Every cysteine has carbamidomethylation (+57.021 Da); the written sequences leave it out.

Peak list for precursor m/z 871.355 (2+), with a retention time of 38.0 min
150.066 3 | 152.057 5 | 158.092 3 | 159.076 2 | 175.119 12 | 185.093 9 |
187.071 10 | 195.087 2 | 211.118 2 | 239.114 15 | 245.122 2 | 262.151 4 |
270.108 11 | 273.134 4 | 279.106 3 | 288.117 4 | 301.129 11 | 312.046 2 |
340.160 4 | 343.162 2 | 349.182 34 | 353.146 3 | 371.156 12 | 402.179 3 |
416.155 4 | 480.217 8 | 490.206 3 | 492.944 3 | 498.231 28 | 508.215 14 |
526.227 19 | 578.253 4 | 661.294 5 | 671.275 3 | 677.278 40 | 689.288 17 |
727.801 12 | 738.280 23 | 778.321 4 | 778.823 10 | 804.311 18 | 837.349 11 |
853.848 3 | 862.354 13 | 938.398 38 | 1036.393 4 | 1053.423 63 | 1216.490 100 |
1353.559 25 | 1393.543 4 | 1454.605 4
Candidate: GETTHYDTVCNDSSR
Probability: 99%
Other contenders: n/a
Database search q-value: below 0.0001 | Source protein: 6,7-dimethyl-8-ribityllumazine synthase (ribH-2, Q5LSK5) | Protein positions: 87-101 | Species: Ruegeria pomeroyi
Interpreted peaks:
150.066 3 (?) | 152.057 5 (?) | 158.092 3 (y1-NH3+) | 159.076 2 (a2+) | 175.119 12 (y1+) | 185.093 9 (?) |
187.071 10 (b2+) | 195.087 2 (?) | 211.118 2 (internal TH-CO) | 239.114 15 (internal TH) | 245.122 2 (y2-NH3+) | 262.151 4 (y2+) |
270.108 11 (b3-H2O+) | 273.134 4 (internal HY-CO) | 279.106 3 (?) | 288.117 4 (b3+) | 301.129 11 (internal HY) | 312.046 2 (?) |
340.160 4 (internal TTH) | 343.162 2 (?) | 349.182 34 (y3+) | 353.146 3 (?) | 371.156 12 (b4-H2O+) | 402.179 3 (internal THY) |
416.155 4 (internal HYD) | 480.217 8 (?) | 490.206 3 (?) | 492.944 3 (?) | 498.231 28 (a5+) | 508.215 14 (b5-H2O+) |
526.227 19 (b5+) | 578.253 4 (y5+) | 661.294 5 (a6+) | 671.275 3 (b6-H2O+) | 677.278 40 (y11++) | 689.288 17 (b6+) |
727.801 12 (y12++) | 738.280 23 (y6+) | 778.321 4 (y13++) | 778.823 10 (?) | 804.311 18 (b7+) | 837.349 11 (y7+) |
853.848 3 (?) | 862.354 13 (parent-H2O++) | 938.398 38 (y8+) | 1036.393 4 (y9-NH3+) | 1053.423 63 (y9+) | 1216.490 100 (y10+) |
1353.559 25 (y11+) | 1393.543 4 (b12+) | 1454.605 4 (y12+)

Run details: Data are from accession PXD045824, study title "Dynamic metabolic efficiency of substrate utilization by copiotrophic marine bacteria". The study covers Alteromonas macleodii and Ruegeria pomeroyi DSS-3. The sample: strain: DSS-3; material: cells; medium: acetate. The sample was digested using trypsin. Acquired on Orbitrap Fusion.